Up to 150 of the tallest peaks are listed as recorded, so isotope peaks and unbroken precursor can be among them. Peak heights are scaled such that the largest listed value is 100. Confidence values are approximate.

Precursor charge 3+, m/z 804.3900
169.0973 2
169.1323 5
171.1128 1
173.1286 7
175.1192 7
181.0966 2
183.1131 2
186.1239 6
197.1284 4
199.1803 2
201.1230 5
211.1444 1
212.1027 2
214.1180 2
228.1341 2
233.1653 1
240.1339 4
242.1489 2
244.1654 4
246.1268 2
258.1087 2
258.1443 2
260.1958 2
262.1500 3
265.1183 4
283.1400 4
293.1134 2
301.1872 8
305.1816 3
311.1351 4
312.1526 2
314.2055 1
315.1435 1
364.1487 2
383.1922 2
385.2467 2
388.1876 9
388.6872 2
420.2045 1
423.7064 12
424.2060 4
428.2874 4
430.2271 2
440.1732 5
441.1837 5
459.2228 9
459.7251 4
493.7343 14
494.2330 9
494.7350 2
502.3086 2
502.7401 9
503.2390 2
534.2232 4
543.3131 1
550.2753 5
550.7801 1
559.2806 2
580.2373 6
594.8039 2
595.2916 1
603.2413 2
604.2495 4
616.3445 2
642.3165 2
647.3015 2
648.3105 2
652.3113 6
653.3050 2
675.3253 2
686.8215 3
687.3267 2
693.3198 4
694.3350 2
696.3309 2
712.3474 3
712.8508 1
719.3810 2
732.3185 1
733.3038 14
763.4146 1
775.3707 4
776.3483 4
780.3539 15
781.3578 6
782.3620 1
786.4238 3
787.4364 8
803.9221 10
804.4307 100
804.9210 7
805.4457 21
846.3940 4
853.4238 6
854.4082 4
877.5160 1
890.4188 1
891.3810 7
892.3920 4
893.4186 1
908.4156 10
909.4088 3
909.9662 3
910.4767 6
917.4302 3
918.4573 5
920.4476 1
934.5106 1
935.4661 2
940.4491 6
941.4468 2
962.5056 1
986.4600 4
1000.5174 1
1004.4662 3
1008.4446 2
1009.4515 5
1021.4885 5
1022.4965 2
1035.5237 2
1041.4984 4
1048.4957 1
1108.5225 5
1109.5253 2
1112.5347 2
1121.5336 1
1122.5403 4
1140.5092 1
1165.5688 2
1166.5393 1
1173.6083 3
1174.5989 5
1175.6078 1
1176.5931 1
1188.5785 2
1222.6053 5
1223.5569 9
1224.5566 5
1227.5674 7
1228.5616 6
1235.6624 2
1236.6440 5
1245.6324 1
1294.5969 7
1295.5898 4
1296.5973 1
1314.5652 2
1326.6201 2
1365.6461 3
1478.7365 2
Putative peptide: HMQHLQAASLADSLQSLC[Carbamidomethyl]DSAK
Match confidence: confident, 99%
Competing matches: none found
Chemical formula: C99H163N31O35S2
Calculated mass: 2410.1369 Da
Intensity explained: 35%
Protein: Rho GTPase-activating protein 29 (ARHGAP29, Q52LW3)
Position in protein: 434-455
Order taken from the database: H1-H4, S20-K22
Fragment ions: y_2-17 = 201.1230, int. LQ = 242.1489, y_3 = 305.1816, b_6(2+) = 388.1876, b_6(2+)+i = 388.6872, y_4 = 420.2045, b_7(2+) = 423.7064, b_7(2+)+i = 424.2060, b_8(2+) = 459.2228, b_8(2+)+i = 459.7251, b_9-18(2+) = 493.7343, b_9-18(2+)+i = 494.2330, b_9-18(2+)+2i = 494.7350, b_9(2+) = 502.7401, b_9(2+)+i = 503.2390, b_4 = 534.2232, b_10-18(2+) = 550.2753, b_10-18(2+)+i = 550.7801, b_10(2+) = 559.2806, y_5 = 580.2373, b_11(2+) = 594.8039, b_5 = 647.3015, b_12(2+) = 652.3113, y_6-18 = 675.3253, b_13-18(2+) = 686.8215, b_13-18(2+)+i = 687.3267, y_6 = 693.3198, b_6 = 775.3707, y_7 = 780.3539, y_7+i = 781.3578, y_7+2i = 782.3620, b_7 = 846.3940, y_8-18 = 890.4188, y_8-17 = 891.3810, y_8-17+i = 892.3920, y_8 = 908.4156, b_8 = 917.4302, b_9-18 = 986.4600, b_9 = 1004.4662, y_9 = 1021.4885, y_9+i = 1022.4965, y_10 = 1108.5225, y_10+i = 1109.5253, b_11 = 1188.5785, y_11 = 1223.5569, y_11+i = 1224.5566, y_12 = 1294.5969, y_12+i = 1295.5898, y_12+2i = 1296.5973

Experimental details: The sample analysed here came from Homo sapiens. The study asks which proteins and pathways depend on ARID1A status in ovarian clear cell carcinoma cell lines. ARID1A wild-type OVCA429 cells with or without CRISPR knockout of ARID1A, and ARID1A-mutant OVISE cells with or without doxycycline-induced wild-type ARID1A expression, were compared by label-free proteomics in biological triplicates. Experimental condition: strain: OVISE; material: cultured cells; genotype: ARID1A mutant with tet-inducible wild-type ARID1A; treatment: doxycycline (ARID1A induction); dose: 1 µg/ml; time: 96 h; medium: RPMI 1640 with 10% fetal calf serum. Fragmentation was done with HCD.